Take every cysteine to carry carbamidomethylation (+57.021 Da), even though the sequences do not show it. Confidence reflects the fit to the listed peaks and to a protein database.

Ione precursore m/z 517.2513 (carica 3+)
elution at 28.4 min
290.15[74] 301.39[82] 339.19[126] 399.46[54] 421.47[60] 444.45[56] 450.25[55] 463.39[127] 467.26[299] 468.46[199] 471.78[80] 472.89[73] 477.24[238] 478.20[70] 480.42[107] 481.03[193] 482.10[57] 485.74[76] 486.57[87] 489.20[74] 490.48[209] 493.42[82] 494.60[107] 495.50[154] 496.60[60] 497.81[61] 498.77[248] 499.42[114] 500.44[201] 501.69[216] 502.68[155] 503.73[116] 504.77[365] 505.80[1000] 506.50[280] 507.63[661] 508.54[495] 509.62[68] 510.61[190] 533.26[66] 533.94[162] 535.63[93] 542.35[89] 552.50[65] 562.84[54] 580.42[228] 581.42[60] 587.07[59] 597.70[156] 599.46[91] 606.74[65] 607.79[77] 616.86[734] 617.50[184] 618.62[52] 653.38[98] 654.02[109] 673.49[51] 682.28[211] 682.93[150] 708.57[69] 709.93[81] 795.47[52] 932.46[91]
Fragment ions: y10^2 at 616.86, y4 at 467.26, y5 at 580.42, y11^2 at 682.28, b3 at 481.03, y3 at 339.19, y9^2 at 535.63, y8 at 932.46, b8^2 at 542.35, b7^2 at 485.74, a2 at 290.15, y6 at 708.57, y5 iso1 at 581.42, b3 iso1 at 482.10, y4-NH3 at 450.25, y7 at 795.47
Top candidate: WMYHHSQLQGTR[+6.0201] - very high, 99%
Theoretical neutral mass: 1548.7351 Da; Precursor error: -2.0 ppm; Explained intensity: 25%; Bond coverage: 9 of 11; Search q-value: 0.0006; Protein: Aflatoxin B1 aldehyde reductase member 2 (Akr7a2, Q8CG76); Protein's organism: Mus musculus; Neutral mass: 1548.732 Da

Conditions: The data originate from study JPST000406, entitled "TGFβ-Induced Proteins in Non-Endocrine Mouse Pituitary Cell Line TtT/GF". Sample source (organism): Mus musculus. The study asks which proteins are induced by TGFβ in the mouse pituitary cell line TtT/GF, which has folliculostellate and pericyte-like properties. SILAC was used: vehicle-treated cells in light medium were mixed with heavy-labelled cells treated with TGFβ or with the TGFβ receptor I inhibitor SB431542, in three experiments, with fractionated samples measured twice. The sample: strain: TtT/GF; material: cultured cells; silac mix: vehicle (light) and TGFβ (heavy); fraction: fraction 22. Proteins were proteolysed with trypsin. These spectra were measured on LTQ Orbitrap. Low-resolution MS/MS; allow 0.5 m/z on fragment masses.